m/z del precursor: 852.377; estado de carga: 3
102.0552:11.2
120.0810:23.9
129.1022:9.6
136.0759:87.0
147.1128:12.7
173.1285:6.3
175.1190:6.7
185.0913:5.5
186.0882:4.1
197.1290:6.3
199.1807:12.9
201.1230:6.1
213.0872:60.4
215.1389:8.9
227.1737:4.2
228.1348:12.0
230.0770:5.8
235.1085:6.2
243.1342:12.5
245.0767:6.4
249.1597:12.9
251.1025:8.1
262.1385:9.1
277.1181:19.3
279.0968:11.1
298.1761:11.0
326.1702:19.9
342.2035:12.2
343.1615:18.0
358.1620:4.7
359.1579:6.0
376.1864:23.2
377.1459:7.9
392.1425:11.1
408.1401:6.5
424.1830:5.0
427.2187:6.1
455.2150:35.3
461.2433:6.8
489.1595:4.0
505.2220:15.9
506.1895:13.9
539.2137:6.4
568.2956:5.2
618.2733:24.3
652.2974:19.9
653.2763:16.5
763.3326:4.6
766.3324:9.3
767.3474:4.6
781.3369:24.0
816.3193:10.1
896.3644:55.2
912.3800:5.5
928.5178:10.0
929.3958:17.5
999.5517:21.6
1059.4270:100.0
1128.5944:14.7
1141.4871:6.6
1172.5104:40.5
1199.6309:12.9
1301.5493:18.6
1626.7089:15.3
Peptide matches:
1. INDFEFYPDIEIYDEFENDK | very strong
Mods: none | Theoretical neutral mass: 2554.1064 Da | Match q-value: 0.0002 | From protein: Immunity protein YxxD (yxxD, P40737) | Location: 72-91 | Organism: Bacillus subtilis
Ion assignments: imm. E at 102.0552, imm. F at 120.0810, y1-H2O at 129.1022, imm. Y at 136.0759, y1 at 147.1128, PD-CO internal at 185.0913, PD internal at 213.0872, IE-CO internal at 215.1389, b2 at 228.1348, ND internal at 230.0770, IE internal at 243.1342, DE internal at 245.0767, YD-CO internal at 251.1025, y2 at 262.1385, FE internal at 277.1181, YD internal at 279.0968, PDI internal at 326.1702, b3 at 343.1615, DIE internal at 358.1620, y3-NH3 at 359.1579, y3 at 376.1864, NDF internal at 377.1459, DFE internal at 392.1425, YDE internal at 408.1401, PDIE internal at 455.2150, y4 at 505.2220, NDFE internal at 506.1895, DFEF internal at 539.2137, PDIEI internal at 568.2956, y5 at 652.2974, y6-H2O at 763.3326, b6 at 766.3324, y6 at 781.3369, y7 at 896.3644, b7-NH3 at 912.3800, b7 at 929.3958, y8 at 1059.4270, b9 at 1141.4871, y9 at 1172.5104, y10 at 1301.5493, y13 at 1626.7089

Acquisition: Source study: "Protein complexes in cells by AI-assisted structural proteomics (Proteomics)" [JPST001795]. This sample is of Bacillus subtilis subsp. subtilis str. 168 origin. Experimental condition: strain: 168. Enzyme used for proteolysis: trypsin. Acquired on Q Exactive.